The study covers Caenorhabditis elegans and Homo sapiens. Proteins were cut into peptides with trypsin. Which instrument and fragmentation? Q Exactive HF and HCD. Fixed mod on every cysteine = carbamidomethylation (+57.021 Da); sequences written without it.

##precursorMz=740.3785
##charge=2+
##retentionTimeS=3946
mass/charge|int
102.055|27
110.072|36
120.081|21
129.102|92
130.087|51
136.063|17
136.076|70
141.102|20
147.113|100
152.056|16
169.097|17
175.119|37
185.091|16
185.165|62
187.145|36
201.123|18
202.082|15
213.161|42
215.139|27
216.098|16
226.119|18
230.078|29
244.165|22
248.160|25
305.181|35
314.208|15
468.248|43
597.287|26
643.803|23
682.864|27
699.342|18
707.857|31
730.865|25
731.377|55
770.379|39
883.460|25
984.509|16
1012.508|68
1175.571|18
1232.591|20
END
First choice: DRGEQLAIEYGTK, probability 99%
Mods: none
Elemental formula: C63H102N18O23
Calculated monoisotopic mass: 1478.7365 Da
Error: +4.0 ppm
Intensity explained: 58%
Bonds covered: 8 of 12
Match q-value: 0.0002
Protein match: Rab8 (rab-8, G5EFC1)
Neutral mass: 1478.742 Da
Residues the ladder does not order: R2-L6
Peaks accounted for:
| m/z | ion |
|---|---|
| 147.113 | y1 |
| 248.160 | y2 |
| 305.181 | y3 |
| 468.248 | y4 |
| 597.287 | y5 |
| 682.864 | y12 2+ |
| 699.342 | b6 |
| 770.379 | b7 |
| 883.460 | b8 |
| 1012.508 | b9 |
| 1175.571 | b10 |
| 1232.591 | b11 |
| 129.102 | y1-H2O |
| 130.087 | y1-NH3 |
| 984.509 | a9 |
| 731.377 | prec-H2O 2+ |
| 102.055 | imm(E) |
| 136.076 | imm(Y) |